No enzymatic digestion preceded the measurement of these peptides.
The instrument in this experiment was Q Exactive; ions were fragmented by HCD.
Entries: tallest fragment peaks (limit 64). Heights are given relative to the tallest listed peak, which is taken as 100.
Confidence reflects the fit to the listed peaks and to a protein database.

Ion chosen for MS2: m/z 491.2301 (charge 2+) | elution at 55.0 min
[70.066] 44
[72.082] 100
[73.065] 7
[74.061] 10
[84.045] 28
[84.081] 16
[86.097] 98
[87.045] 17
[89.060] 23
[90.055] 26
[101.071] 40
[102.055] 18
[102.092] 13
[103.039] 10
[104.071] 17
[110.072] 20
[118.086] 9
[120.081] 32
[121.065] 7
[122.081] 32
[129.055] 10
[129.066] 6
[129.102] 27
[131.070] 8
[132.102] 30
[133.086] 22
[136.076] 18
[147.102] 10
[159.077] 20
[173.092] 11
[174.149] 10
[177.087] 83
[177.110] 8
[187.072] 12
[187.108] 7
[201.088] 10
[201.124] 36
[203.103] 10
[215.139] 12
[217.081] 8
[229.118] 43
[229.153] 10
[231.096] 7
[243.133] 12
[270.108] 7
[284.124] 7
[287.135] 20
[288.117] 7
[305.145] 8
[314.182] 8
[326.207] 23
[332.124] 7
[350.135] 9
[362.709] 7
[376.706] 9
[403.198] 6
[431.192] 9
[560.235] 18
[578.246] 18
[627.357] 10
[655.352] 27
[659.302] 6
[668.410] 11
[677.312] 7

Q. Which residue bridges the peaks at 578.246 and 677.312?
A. The gap amounts to 99.066; the matching residue is valine (V) at residue mass 99.068.

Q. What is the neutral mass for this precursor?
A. That works out to 980.446 Da: (m/z − 1.00728) × 2.

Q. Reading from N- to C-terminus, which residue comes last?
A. Alanine, A.

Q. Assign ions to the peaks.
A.
ion	m/z
y1	90.055
y2	177.087
y3	305.145
b2	229.118
b5	578.246
b6	677.312
y2-H2O	159.077
y3-H2O	287.135
y3-NH3	288.117
b5-H2O	560.235
b6-H2O	659.302
a2	201.124
int. FDS-H2O	332.124
int. FDS	350.135
imm. V	72.082
imm. E-H2O	84.045
imm. Q	101.071
imm. E	102.055
imm. F	120.081

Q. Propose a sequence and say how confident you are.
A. VEFDSVQSA - almost certain

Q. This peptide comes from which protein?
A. Heterogeneous nuclear ribonucleoprotein L (HNRNPL, P14866), residues 236 to 244.

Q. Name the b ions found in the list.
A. b2, b5 and b6.

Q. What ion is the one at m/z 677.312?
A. The ion observed at m/z 677.312 is b6. It represents the first 6 residues (VEFDSV), charge 1+.

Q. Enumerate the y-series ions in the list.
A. y1, y2 and y3.